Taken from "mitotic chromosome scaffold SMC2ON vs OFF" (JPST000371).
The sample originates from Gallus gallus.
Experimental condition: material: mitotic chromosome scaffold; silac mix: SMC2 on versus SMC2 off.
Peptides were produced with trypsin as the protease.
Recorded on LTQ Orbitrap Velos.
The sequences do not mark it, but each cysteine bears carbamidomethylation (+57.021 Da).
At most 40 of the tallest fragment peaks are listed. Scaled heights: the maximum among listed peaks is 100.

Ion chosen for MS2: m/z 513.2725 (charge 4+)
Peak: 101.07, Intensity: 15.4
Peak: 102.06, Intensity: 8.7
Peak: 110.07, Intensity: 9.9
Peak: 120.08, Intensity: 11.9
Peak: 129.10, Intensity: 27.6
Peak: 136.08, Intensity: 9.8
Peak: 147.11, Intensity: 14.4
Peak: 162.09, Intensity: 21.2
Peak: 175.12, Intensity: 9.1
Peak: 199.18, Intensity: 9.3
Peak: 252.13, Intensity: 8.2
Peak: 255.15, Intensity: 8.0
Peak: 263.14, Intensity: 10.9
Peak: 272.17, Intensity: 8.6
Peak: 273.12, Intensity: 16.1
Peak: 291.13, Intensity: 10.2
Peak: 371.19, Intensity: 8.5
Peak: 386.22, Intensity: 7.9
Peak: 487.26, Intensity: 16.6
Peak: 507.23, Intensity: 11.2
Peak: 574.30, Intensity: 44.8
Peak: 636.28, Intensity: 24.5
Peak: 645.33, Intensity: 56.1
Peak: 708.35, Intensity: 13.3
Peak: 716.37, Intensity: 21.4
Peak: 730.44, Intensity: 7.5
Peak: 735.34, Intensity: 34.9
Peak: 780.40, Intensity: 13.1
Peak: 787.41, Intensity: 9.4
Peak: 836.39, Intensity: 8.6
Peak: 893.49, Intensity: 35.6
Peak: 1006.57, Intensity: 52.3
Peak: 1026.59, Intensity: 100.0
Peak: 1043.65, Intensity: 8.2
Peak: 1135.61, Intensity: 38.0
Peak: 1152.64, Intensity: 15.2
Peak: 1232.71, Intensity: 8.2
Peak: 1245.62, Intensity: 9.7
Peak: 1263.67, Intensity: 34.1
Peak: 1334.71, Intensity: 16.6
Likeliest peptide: AKHDSQLLLEQAAASTNPR
Confidence: confident
Close rivals: nothing close
Calculated mass: 2049.0603 Da
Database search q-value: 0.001
Measured neutral mass: 2049.061 Da
Stretches of unproven order: A1-L7
Peak identities: 175.12 (y1); 272.17 (y2); 386.22 (y3); 487.26 (y4); 574.30 (y5); 645.33 (y6); 716.37 (y7); 787.41 (y8); 780.40 (b7); 893.49 (b8); 1006.57 (b9); 1135.61 (b10); 1263.67 (b11); 1334.71 (b12); 255.15 (y2-NH3); 371.19 (internal LEQ); 101.07 (imm(Q)); 102.06 (imm(E)); 110.07 (imm(H))